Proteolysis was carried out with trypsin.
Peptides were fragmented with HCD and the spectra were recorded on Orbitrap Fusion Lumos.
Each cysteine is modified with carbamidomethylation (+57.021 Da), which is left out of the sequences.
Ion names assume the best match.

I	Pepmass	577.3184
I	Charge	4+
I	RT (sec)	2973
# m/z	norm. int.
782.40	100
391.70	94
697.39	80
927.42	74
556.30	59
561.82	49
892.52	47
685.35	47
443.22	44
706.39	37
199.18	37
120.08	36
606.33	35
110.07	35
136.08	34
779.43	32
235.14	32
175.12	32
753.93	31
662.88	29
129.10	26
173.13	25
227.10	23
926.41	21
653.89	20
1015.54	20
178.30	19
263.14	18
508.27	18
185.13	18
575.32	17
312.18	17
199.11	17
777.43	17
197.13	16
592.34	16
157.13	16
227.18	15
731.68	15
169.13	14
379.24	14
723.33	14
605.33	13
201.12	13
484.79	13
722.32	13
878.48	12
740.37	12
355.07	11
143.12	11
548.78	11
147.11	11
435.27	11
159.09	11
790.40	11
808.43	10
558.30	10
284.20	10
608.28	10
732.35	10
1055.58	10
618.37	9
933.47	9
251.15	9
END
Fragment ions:
175.12 → y1 +R
312.18 → y2 +H
443.22 → y3 +M
556.30 → y4 +L
685.35 → y5 +E
782.40 → y6 +P
391.70 → y6 2+
185.13 → b2 +IA
435.27 → b4 +IH
777.43 → b7 +LND
878.48 → b8 +T
1015.54 → b9 +H
508.27 → b9 2+
606.33 → b11 2+ +PV
662.88 → b12 2+ +L
706.39 → b13 2+ +S
697.39 → b13-H2O 2+
753.93 → b14-H2O 2+
157.13 → a2
169.13 → internal PV-CO
173.13 → internal LS-CO
197.13 → internal PV
199.11 → internal PE-CO
201.12 → internal LS
227.10 → internal PE
251.15 → internal IH
110.07 → imm(H)
Suggested sequence: IAIHLNDTHPVLSIPELMHR
P(correct): 99%
Modifications: none | Chemical formula: C103H168N30O28S | Error: +3.5 ppm | Backbone bonds with an ion: 14 of 19 | Precursor neutral mass: 2305.244 Da | Stretches of unproven order: I1-A2, I3-H4, L5-D7, P10-V11